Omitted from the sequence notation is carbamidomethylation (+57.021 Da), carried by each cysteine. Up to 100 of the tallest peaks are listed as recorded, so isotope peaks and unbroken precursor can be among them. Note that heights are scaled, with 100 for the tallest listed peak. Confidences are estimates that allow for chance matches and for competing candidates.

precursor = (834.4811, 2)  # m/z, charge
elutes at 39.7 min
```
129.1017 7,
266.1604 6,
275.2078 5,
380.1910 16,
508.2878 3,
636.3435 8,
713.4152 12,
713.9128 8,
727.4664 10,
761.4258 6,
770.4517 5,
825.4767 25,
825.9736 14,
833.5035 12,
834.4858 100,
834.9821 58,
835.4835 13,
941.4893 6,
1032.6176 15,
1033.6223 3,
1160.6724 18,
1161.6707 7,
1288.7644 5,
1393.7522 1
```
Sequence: ELHKGAPHAPLIEKK
Reliability: 0.50
Lower-ranked matches: ELHKGAPHAPLLEKK (prob. 0.50)
Peak annotations (top candidate):
129.1017: y1-H2O+
266.1604: HK internal
275.2078: y2+
380.1910: b3+
508.2878: b4+
636.3435: b6+
713.4152: y13++
713.9128: y13++ isotope
727.4664: y6+
761.4258: b14++
825.4767: prec-H2O++
825.9736: prec-H2O++ isotope
941.4893: b9+
1032.6176: y9+
1033.6223: y9+ isotope
1160.6724: y11+
1161.6707: y11+ isotope
1288.7644: y12+
1393.7522: b13+

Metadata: The sample under study is from Pseudomonas putida KT2440. Sample details: strain: PaW85 (KT2440 isogenic); material: whole cells; genotype: rluA deletion; medium: M9 glucose + casamino acids; time: mid-log phase. Protease used: trypsin. Acquisition was done on LTQ Orbitrap XL.